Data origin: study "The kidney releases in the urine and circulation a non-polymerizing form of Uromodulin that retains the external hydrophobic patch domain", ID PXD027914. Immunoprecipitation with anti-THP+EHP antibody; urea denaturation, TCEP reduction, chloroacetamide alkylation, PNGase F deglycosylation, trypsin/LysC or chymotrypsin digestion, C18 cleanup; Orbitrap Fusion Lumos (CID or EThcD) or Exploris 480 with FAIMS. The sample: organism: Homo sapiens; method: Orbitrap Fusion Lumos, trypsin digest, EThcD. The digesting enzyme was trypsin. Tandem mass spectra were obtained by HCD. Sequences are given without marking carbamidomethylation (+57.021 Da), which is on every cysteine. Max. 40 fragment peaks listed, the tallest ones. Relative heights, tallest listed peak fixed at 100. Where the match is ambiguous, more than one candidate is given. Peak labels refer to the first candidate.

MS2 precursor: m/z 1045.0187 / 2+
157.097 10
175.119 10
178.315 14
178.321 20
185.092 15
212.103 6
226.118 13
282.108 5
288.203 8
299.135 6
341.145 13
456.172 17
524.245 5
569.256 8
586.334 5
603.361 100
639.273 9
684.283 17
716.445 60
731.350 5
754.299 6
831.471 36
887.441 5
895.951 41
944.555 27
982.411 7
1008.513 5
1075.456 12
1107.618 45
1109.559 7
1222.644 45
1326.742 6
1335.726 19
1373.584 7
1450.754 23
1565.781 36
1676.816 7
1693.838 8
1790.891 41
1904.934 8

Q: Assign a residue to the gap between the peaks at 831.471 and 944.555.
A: The two peaks differ by 113.084; this matches leucine or isoleucine (L/I), residue mass 113.084.

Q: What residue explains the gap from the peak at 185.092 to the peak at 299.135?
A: The residue mass of asparagine (N) is 114.043, which matches the gap of 114.043.

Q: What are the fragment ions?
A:
175.12 → y1 +R
288.20 → y2 +L
603.36 → y5 +PAF
716.45 → y6 +I
831.47 → y7 +D
944.56 → y8 +L
1107.62 → y9 +Y
1222.64 → y10 +D
1335.73 → y11 +L
1450.75 → y12 +D
1565.78 → y13 +D
1693.84 → y14 +Q
1790.89 → y15 +P
895.95 → y15++
1904.93 → y16 +N
185.09 → b2 +SP
299.14 → b3 +N
524.25 → b5 +PQ
639.27 → b6 +D
754.30 → b7 +D
982.41 → b9 +LD
1373.58 → b12 +YLD
586.33 → y5-NH3
1676.82 → y14-NH3
887.44 → y15-NH3++
282.11 → b3-NH3
157.10 → a2
212.10 → PN internal
226.12 → PQ internal
341.15 → PQD internal
456.17 → PQDD internal
569.26 → PQDDL internal
684.28 → PQDDLD internal

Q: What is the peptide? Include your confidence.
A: SPNPQDDLDYLDIPAFLR
Probability correct: 99%
Other candidates: none in contention

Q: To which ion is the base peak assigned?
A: m/z 603.361 is identified as y5, representing the last 5 residues (PAFLR), charge 1+.

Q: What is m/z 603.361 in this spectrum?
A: At m/z 603.361: y5, corresponding to the last 5 residues (PAFLR), charge 1+.

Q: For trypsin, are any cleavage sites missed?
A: No missed sites.

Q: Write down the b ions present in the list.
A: b2, b3, b5, b6, b7, b9 and b12.